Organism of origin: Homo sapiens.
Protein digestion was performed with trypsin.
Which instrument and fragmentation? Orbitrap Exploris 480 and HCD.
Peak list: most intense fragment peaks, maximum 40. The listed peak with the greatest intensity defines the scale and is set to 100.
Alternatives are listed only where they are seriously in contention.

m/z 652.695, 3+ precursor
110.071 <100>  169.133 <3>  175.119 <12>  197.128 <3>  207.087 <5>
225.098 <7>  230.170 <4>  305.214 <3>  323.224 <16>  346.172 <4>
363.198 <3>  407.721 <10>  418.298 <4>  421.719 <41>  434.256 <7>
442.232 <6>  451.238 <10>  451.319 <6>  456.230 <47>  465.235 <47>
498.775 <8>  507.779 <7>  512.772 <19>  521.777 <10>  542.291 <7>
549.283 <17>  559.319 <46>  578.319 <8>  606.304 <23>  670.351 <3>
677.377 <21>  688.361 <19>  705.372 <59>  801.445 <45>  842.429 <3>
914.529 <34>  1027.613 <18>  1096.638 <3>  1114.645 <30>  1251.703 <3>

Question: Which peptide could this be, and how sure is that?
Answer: [TMTpro]-EN[Deamidated]GVHSLIIEPVTSR
Conf.: secure, 99%

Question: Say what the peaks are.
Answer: 110.071 -> H immonium; 169.133 -> internal-PV-CO; 175.119 -> y1; 197.128 -> internal-PV; 207.087 -> internal-HS-H2O; 225.098 -> internal-HS; 305.214 -> cleaved tag; 346.172 -> y3-NH3; 363.198 -> y3; 421.719 -> b5 2+; 434.256 -> b1; 456.230 -> b6-H2O 2+; 465.235 -> b6 2+; 512.772 -> b7-H2O 2+; 521.777 -> b7 2+; 542.291 -> y5-NH3; 549.283 -> b2; 559.319 -> y5; 578.319 -> b8 2+; 606.304 -> b3; 670.351 -> y6-H2O; 677.377 -> a4; 688.361 -> y6; 705.372 -> b4; 801.445 -> y7; 842.429 -> b5; 914.529 -> y8; 1027.613 -> y9; 1096.638 -> y10-H2O; 1114.645 -> y10; 1251.703 -> y11

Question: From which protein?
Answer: Palladin (PALLD, Q8WX93), residues 1187 to 1201.

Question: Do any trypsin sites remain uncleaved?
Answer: None present.